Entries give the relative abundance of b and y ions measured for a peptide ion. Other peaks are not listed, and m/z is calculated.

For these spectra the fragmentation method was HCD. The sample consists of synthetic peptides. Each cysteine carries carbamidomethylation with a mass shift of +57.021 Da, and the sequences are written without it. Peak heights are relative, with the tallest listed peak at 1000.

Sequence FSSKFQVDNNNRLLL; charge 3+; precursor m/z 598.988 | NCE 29
1345.722, 131 [y11]
1198.654, 105 [y10]
1070.595, 113 [y9]
971.527, 435 [y8]
939.457, 116 [b8]
856.500, 478 [y7]
832.431, 297 [b14++]
824.444, 849 [y14++]
824.430, 849 [b7]
780.928, 364 [y13++]
775.889, 629 [b13++]
742.457, 191 [y6]
725.362, 267 [b6]
719.347, 548 [b12++]
628.414, 230 [y5]
599.831, 287 [y10++]
450.235, 168 [b4]
245.186, 325 [y2]
235.108, 345 [b2]
132.102, 1000 [y1]

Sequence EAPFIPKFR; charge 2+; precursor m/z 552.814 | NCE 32
904.540, 295 [y7]
807.488, 221 [y6]
660.419, 232 [y5]
558.292, 11 [b5]
547.335, 1000 [y4]
488.292, 56 [y8++]
452.774, 639 [y7++]
450.282, 20 [y3]
445.208, 26 [b4]
404.247, 20 [y6++]
330.713, 32 [y5++]
322.187, 12 [y2]
298.140, 18 [b3]
274.171, 17 [y4++]
201.087, 48 [b2]
175.119, 36 [y1]

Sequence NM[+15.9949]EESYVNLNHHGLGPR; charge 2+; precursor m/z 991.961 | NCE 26
1592.793, 275 [y14]
1463.750, 332 [y13]
1213.655, 711 [y11]
1114.586, 1000 [y10]
934.939, 330 [y16++]
887.459, 518 [y8]
796.900, 329 [y14++]
773.417, 253 [y7]
732.379, 309 [y13++]
636.358, 851 [y6]
499.299, 698 [y5]
391.128, 242 [b3]
329.193, 363 [y3]
262.086, 396 [b2]

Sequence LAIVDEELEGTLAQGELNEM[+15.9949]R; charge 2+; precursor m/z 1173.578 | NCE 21
1668.833, 65 [b16]
1576.764, 112 [y14]
1482.769, 150 [b14]
1463.679, 338 [y13]
1354.710, 287 [b13]
1334.637, 737 [y12]
1283.673, 123 [b12]
1277.615, 253 [y11]
1176.568, 387 [y10]
1170.589, 278 [b11]
1069.541, 171 [b10]
1063.484, 868 [y9]
1024.976, 80 [y18++]
1012.520, 521 [b9]
992.447, 694 [y8]
883.477, 304 [b8]
864.388, 1000 [y7]
807.367, 113 [y6]
770.393, 286 [b7]
678.324, 288 [y5]
641.350, 88 [b6]
565.240, 401 [y4]
512.308, 113 [b5]
451.197, 158 [y3]
397.281, 69 [b4]
322.154, 132 [y2]
298.213, 110 [b3]
175.119, 150 [y1]

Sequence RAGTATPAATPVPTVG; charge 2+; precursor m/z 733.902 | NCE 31
1292.696, 21 [b14]
1094.595, 1000 [b12]
995.527, 4 [b11]
909.504, 14 [y10]
898.474, 380 [b10]
797.426, 104 [b9]
726.389, 36 [b8]
670.377, 30 [y7]
655.352, 2 [b7]
646.852, 6 [b14++]
596.328, 27 [b13++]
569.329, 75 [y6]
558.299, 94 [b6]
547.801, 52 [b12++]
498.267, 49 [b11++]
472.277, 7 [y5]
457.252, 10 [b5]
449.741, 60 [b10++]
399.217, 23 [b9++]
373.208, 887 [y4]
363.698, 9 [b8++]
276.155, 47 [y3]
175.108, 59 [y2]

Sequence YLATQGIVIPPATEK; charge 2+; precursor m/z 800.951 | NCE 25
1454.789, 2 [b14]
1437.831, 1 [y14]
1325.746, 16 [b13]
1324.747, 61 [y13]
1253.710, 62 [y12]
1224.699, 5 [b12]
1153.662, 18 [b11]
1152.662, 92 [y11]
1056.609, 4 [b10]
1024.604, 305 [y10]
967.582, 73 [y9]
959.556, 87 [b9]
854.498, 327 [y8]
846.472, 104 [b8]
755.430, 224 [y7]
747.404, 62 [b7]
719.419, 31 [y14++]
662.877, 10 [y13++]
642.346, 1000 [y6]
634.320, 44 [b6]
627.359, 23 [y12++]
577.298, 58 [b5]
576.835, 12 [y11++]
545.293, 38 [y5]
449.239, 52 [b4]
377.203, 26 [y3]
348.192, 73 [b3]
277.155, 133 [b2]
276.155, 11 [y2]
147.113, 7 [y1]

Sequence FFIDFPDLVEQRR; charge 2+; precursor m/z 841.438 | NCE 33
1507.758, 16 [b12]
1387.733, 17 [y11]
1274.649, 38 [y10]
1159.622, 32 [y9]
1094.556, 10 [b9]
1012.553, 87 [y8]
915.501, 12 [y7]
882.403, 10 [b7]
800.474, 137 [y6]
767.904, 35 [y12++]
694.370, 59 [y11++]
687.390, 14 [y5]
670.324, 39 [b5]
637.828, 51 [y10++]
588.321, 14 [y4]
580.315, 1000 [y9++]
523.255, 98 [b4]
506.780, 134 [y8++]
459.279, 87 [y3]
458.254, 24 [y7++]
408.228, 24 [b3]
400.741, 245 [y6++]
295.144, 247 [b2]
175.119, 103 [y1]

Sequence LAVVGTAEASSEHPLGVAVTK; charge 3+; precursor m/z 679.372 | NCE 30
1424.738, 34 [y14]
1295.695, 94 [y13]
1224.658, 135 [y12]
1137.626, 68 [y11]
1050.594, 41 [y10]
921.552, 120 [y9]
876.960, 351 [y18++]
827.426, 1000 [y17++]
798.915, 127 [y16++]
784.493, 321 [y8]
748.391, 241 [y15++]
712.873, 133 [y14++]
648.351, 130 [y13++]
612.833, 58 [y12++]
574.356, 105 [y6]
569.317, 36 [y11++]
418.266, 148 [y4]
392.750, 29 [y8++]
383.265, 49 [b4]
347.229, 67 [y3]
284.197, 734 [b3]
248.160, 248 [y2]
185.128, 121 [b2]
147.113, 157 [y1]

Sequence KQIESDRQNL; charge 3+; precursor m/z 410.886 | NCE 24
732.363, 47 [y6]
701.346, 11 [b6]
645.331, 30 [y5]
586.320, 11 [b5]
551.778, 220 [y9++]
550.278, 1000 [b9++]
530.305, 22 [y4]
499.287, 75 [b4]
493.257, 204 [b8++]
429.227, 60 [b7++]
370.245, 208 [b3]
323.169, 11 [y5++]
293.663, 10 [b5++]
257.161, 42 [b2]
250.147, 41 [b4++]
246.145, 16 [y2]
132.102, 117 [y1]

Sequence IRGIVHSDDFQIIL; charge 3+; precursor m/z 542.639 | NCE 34
1268.638, 62 [b11]
1140.580, 86 [b10]
993.511, 55 [b9]
878.484, 13 [b8]
763.457, 20 [b7]
691.365, 76 [b12++]
676.425, 116 [b6]
634.823, 1000 [b11++]
570.793, 442 [b10++]
539.366, 98 [b5]
497.259, 550 [b9++]
440.298, 20 [b4]
439.746, 78 [b8++]
382.232, 29 [b7++]
338.716, 31 [b6++]
245.186, 121 [y2]
132.102, 117 [y1]

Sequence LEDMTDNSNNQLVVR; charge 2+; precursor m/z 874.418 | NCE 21
1573.716, 121 [b14]
1505.701, 94 [y13]
1474.648, 175 [b13]
1390.674, 88 [y12]
1375.579, 150 [b12]
1262.495, 115 [b11]
1259.634, 580 [y11]
1158.586, 521 [y10]
1134.437, 59 [b10]
1043.559, 427 [y9]
1020.394, 65 [b9]
929.516, 474 [y8]
906.351, 93 [b8]
842.484, 326 [y7]
819.319, 179 [b7]
817.876, 132 [y14++]
753.354, 559 [y13++]
728.441, 235 [y6]
705.276, 260 [b6]
695.841, 160 [y12++]
630.321, 88 [y11++]
614.398, 163 [y5]
590.249, 221 [b5]
489.201, 188 [b4]
486.340, 356 [y4]
373.256, 676 [y3]
358.161, 410 [b3]
274.187, 1000 [y2]
243.134, 159 [b2]
175.119, 643 [y1]